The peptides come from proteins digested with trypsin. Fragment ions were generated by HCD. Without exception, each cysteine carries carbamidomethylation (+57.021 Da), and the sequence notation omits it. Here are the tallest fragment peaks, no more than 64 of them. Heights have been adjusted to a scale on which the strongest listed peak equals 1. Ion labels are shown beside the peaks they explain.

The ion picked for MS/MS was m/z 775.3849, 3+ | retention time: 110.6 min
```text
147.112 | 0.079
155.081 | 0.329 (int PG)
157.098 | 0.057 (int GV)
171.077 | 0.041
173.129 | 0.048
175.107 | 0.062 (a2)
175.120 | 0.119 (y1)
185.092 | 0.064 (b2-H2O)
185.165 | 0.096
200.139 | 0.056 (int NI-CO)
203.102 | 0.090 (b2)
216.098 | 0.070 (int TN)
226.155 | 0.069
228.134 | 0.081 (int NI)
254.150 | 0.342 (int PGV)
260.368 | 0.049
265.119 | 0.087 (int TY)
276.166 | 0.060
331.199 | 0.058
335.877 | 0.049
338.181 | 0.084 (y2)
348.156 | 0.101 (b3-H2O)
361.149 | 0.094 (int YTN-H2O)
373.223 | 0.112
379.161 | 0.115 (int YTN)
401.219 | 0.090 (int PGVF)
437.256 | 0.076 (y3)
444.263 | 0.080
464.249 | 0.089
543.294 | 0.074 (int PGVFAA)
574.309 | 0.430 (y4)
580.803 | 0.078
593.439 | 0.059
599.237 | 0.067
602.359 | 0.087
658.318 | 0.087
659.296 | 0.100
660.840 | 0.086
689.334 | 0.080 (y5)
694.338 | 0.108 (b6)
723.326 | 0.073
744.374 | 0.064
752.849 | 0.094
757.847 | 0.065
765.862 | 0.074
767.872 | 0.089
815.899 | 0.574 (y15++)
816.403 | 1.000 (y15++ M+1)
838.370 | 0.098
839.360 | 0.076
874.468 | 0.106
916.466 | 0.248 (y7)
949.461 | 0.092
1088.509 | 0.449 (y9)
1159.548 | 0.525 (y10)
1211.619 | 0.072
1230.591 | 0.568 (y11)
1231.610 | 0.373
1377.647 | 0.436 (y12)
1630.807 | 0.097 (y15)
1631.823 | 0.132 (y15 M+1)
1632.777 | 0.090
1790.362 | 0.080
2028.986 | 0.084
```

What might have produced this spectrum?
TTYTNIPGVFAAGDVQDHVYR
Confidence: 0.99
Not ruled out: nothing close

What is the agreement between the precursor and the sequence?
The error is +4.1 ppm, given a calculated m/z of 775.3817.